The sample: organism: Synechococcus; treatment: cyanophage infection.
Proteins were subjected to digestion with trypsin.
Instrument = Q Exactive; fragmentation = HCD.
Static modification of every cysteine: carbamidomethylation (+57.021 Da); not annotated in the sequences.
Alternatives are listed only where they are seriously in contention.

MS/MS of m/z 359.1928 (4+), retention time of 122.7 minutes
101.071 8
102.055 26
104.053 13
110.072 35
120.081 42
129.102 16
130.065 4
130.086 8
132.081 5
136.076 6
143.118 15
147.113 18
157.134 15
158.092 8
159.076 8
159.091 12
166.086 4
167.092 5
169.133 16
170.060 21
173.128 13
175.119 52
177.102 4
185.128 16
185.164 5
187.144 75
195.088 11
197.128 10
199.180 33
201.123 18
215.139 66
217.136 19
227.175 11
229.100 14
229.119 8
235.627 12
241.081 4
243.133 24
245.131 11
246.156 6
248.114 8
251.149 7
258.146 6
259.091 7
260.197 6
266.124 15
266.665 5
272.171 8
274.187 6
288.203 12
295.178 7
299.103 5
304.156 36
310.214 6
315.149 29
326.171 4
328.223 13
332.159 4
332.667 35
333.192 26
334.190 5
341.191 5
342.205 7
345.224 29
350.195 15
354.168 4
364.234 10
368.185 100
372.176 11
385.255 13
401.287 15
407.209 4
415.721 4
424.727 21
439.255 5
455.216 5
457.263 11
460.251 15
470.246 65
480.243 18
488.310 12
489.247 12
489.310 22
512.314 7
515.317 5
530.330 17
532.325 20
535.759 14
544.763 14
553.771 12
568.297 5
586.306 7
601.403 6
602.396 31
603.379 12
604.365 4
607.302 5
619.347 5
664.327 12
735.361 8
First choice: TLLEELAGHHSAR
Confidence in the match: confident, 99%
Elemental formula: C61H100N20O20
Error: -0.1 ppm
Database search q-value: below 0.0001
Precursor neutral mass: 1432.742 Da
Order taken from the database: T1-L2
Explained peaks:
175.119	y1
246.156	y2
333.192	y3
470.246	y4
235.627	y4++
607.302	y5
304.156	y5++
664.327	y6
332.667	y6++
735.361	y7
368.185	y7++
424.727	y8++
489.247	y9++
553.771	y10++
407.209	y11+++
215.139	b2
328.223	b3
457.263	b4
586.306	b5
158.092	y1-NH3
415.721	y8-H2O++
480.243	y9-H2O++
544.763	y10-H2O++
197.128	b2-H2O
310.214	b3-H2O
439.255	b4-H2O
568.297	b5-H2O
187.144	a2
157.134	int(LA-CO)
159.076	int(SA)
167.092	int(GH-CO)
185.128	int(LA)
195.088	int(GH)
199.180	int(LL-CO)
227.175	int(LL)
241.081	int(EE-H2O)
243.133	int(LE)
259.091	int(EE)
266.124	int(AGH)
354.168	int(LEE-H2O)
372.176	int(LEE)
102.055	imm. E
110.072	imm. H